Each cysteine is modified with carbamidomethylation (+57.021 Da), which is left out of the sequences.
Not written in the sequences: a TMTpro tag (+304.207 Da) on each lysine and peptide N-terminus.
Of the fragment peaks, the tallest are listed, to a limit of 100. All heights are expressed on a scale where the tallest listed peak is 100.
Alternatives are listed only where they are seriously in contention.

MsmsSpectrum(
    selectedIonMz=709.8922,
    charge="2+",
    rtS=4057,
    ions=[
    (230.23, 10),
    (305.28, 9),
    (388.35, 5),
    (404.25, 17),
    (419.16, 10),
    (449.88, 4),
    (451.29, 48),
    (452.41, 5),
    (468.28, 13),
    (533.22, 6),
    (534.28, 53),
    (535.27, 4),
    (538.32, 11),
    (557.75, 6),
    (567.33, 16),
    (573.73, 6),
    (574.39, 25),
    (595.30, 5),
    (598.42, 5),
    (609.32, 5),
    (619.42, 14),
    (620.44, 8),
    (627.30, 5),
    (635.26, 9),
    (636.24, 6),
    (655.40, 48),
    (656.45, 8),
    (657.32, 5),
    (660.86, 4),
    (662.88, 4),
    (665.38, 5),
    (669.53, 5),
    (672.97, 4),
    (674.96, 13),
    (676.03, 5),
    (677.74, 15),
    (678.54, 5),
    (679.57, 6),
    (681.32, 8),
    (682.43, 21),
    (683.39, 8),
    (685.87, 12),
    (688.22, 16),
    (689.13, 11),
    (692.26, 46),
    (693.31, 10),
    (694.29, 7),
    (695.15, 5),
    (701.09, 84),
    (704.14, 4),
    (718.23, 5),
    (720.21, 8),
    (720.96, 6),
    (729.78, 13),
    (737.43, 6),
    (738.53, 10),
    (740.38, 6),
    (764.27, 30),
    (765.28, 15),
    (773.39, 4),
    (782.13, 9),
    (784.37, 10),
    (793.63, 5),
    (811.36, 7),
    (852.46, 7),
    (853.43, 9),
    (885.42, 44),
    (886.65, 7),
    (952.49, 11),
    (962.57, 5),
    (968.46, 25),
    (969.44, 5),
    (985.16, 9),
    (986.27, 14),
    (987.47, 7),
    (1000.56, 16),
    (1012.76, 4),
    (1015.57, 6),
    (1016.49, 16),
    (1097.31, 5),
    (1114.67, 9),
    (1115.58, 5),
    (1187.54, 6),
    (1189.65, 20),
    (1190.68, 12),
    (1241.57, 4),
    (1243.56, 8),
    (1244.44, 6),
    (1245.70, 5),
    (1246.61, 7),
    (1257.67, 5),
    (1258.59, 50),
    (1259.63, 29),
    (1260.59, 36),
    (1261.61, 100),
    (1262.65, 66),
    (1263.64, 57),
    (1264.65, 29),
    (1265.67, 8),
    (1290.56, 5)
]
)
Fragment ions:
p-18(2+): 701.09
b2: 534.28
y3: 655.40
y1: 451.29
y5: 885.42
b4: 764.27
b6: 968.46
y6: 1000.56
b4 13C: 765.28
b1: 419.16
y4: 784.37
b3: 635.26
y3 13C: 656.45
y2: 598.42
b6 13C: 969.44
y1 13C: 452.41
b2 13C: 535.27
Putative IDs:
  NDTEGFK (very likely, 95%)
Mods: only the fixed ones
Calculated mass: 1417.7698 Da
Backbone bonds with an ion: 6 of 6
Organism: Homo sapiens
Order taken from the database: none

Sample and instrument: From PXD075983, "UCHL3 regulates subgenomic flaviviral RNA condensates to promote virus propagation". Species sampled: Homo sapiens. Conditions of this sample: strain: HEK293; material: streptavidin pulldown of cell lysate; extract: biotinylated proteins (BASU proximity labelling, streptavidin enrichment); mixed conditions: ZIKV sfRNA-BoxB or control RNA motif, Zika virus or mock infection. Enzyme: trypsin. Tandem mass spectra were obtained on Q Exactive HF by means of CID fragmentation. Expect fragment mass errors of up to 0.5 m/z.